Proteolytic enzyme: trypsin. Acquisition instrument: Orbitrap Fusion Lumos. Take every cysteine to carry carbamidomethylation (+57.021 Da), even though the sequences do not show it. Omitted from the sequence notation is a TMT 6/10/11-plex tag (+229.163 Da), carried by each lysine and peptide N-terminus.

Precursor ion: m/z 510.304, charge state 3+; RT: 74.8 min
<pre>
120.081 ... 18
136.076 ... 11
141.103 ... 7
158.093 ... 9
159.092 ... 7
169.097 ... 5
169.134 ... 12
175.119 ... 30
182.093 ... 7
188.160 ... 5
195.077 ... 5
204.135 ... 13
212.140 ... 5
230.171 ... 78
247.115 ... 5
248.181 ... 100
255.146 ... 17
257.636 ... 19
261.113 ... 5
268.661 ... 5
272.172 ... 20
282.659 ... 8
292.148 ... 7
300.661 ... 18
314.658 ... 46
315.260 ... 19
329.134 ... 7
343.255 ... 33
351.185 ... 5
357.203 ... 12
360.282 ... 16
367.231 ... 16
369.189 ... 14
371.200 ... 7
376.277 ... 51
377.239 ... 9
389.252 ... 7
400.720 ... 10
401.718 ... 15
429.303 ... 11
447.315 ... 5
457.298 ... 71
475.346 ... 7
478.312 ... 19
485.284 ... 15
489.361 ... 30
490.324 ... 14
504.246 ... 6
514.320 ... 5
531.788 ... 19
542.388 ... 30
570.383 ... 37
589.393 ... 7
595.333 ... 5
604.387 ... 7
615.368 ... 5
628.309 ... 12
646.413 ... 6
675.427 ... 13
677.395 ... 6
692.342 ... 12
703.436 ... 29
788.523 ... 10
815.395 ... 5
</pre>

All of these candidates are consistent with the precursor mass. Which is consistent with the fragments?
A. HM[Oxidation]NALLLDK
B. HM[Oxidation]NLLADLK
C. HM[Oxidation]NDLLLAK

Answer: B
How many b and y ions does each candidate match? 6 for A, 9 for B and 6 for C.

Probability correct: 0.99
Peak labels: 230.171 cleaved tag, 257.636 b2++, 314.658 b3++, 367.231 b1, 371.200 b4++, 376.277 y1, 489.361 y2, 604.387 y3, 628.309 b3, 675.427 y4, 677.395 b4-CH4SO